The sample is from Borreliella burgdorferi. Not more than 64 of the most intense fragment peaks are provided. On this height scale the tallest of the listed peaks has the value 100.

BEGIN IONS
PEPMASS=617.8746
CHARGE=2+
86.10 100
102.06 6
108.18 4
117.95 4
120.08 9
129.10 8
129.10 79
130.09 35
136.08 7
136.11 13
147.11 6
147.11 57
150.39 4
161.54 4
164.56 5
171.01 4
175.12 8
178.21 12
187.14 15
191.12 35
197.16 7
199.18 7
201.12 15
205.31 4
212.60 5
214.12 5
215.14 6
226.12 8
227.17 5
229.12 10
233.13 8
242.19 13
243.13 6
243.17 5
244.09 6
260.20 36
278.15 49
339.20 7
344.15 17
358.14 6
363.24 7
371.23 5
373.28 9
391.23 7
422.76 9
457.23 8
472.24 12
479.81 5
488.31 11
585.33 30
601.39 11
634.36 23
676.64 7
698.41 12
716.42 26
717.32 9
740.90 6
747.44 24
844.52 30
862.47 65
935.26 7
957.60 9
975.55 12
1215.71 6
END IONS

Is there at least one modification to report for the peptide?
Yes, the peptide carries deamidation on N5 and deamidation on N7.

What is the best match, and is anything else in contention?
KIYVN(+0.98)KN(+0.98)LLK
Confidence: 98%

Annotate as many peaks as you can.
86.10 -> imm(L/I) | 129.10 -> y1-H2O | 130.09 -> y1-NH3 | 136.08 -> imm(Y) | 147.11 -> y1 | 242.19 -> b2 | 243.17 -> y2-NH3 | 260.20 -> y2 | 373.28 -> y3 | 472.24 -> N(+0.98)KN(+0.98)L internal | 488.31 -> y4 | 747.44 -> b6 | 862.47 -> b7 | 975.55 -> b8

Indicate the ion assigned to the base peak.
Identity of m/z 86.10: imm(L/I) - the immonium ion of leucine or isoleucine.

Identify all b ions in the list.
b2, b6, b7 and b8.